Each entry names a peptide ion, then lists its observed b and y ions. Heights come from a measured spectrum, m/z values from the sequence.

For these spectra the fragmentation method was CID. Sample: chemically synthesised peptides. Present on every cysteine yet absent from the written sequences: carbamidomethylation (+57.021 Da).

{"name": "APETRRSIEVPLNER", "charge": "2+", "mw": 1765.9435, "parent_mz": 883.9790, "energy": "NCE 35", "ions": [[298.140, 4, "b3"], [304.162, 17, "y2"], [399.187, 5, "b4"], [418.204, 6, "y3"], [456.257, 2, "b8 2+"], [485.272, 3, "y8 2+"], [520.778, 39, "b9 2+"], [528.788, 2, "y9 2+"], [531.289, 8, "y4"], [555.289, 82, "b5"], [570.312, 30, "b10 2+"], [606.838, 50, "y10 2+"], [618.838, 13, "b11 2+"], [628.341, 135, "y5"], [675.380, 24, "b12 2+"], [684.889, 46, "y11 2+"], [711.390, 107, "b6"], [727.410, 506, "y6"], [732.402, 93, "b13 2+"], [735.413, 659, "y12 2+"], [796.923, 999, "b14 2+"], [799.934, 202, "y13 2+"], [848.460, 26, "y14 2+"], [856.452, 60, "y7"], [911.506, 36, "b8"], [969.536, 62, "y8"], [1040.548, 233, "b9"], [1056.568, 269, "y9"], [1139.617, 72, "b10"], [1212.670, 78, "y10"], [1236.670, 2, "b11"], [1349.754, 11, "b12"], [1368.771, 2, "y11"], [1463.797, 205, "b13"], [1592.839, 288, "b14"]]}

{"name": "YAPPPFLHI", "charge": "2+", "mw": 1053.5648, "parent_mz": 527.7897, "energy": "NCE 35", "ions": [[235.108, 32, "b2"], [265.160, 1, "y4 2+"], [269.161, 1, "y2"], [313.687, 2, "y5 2+"], [332.160, 5, "b3"], [362.213, 1, "y6 2+"], [382.245, 1, "y3"], [410.739, 999, "y7 2+"], [429.213, 1, "b4"], [446.258, 4, "y8 2+"], [462.242, 5, "b8 2+"], [626.366, 3, "y5"], [673.334, 1, "b6"], [723.419, 19, "y6"], [786.419, 1, "b7"], [820.472, 86, "y7"], [891.509, 1, "y8"], [923.477, 1, "b8"]]}

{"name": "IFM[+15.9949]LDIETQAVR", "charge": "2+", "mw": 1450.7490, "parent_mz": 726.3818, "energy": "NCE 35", "ions": [[261.160, 76, "b2"], [274.187, 126, "y2"], [345.224, 236, "y3"], [352.190, 2, "y6 2+"], [408.195, 364, "b3"], [466.246, 10, "y8 2+"], [473.283, 226, "y4"], [521.279, 200, "b4"], [574.331, 537, "y5"], [596.306, 659, "y10 2+"], [636.306, 436, "b5"], [669.840, 318, "y11 2+"], [703.373, 999, "y6"], [749.390, 410, "b6"], [816.457, 604, "y7"], [878.433, 321, "b7"], [931.484, 805, "y8"], [979.480, 146, "b8"], [1044.568, 707, "y9"], [1107.539, 193, "b9"], [1178.576, 251, "b10"], [1191.604, 307, "y10"], [1277.645, 345, "b11"], [1338.672, 9, "y11"]]}